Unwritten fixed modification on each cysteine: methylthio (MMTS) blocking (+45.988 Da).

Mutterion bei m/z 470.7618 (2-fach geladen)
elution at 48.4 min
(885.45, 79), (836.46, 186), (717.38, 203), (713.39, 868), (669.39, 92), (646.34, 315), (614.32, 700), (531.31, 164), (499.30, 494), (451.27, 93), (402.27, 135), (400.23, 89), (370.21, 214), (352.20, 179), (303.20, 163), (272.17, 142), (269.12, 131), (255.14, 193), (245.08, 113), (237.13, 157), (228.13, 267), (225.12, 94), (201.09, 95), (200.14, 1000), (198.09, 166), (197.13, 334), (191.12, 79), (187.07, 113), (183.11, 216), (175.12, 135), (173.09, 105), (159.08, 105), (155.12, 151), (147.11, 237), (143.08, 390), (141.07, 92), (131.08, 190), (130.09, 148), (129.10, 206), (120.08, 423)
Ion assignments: {"175.12": "y1", "200.14": "a2", "228.13": "b2", "255.14": "y2-NH3", "272.17": "y2", "400.23": "y3", "499.30": "y4", "614.32": "y5", "713.39": "y6"}
Best candidate: NLVDVQPR [high]
Mods: none | Formula: C40H69N13O13 | Precursor mass error: -5.0 ppm | Share of listed intensity explained: 42% | Backbone bonds with an ion: 6 of 7 | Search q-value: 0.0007 | Observed mass: 939.509 Da

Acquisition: The sample was prepared from Marchantia polymorpha. Proteins were cut into peptides with trypsin. Fragmentation by HCD; spectra measured on Orbitrap Exploris 480.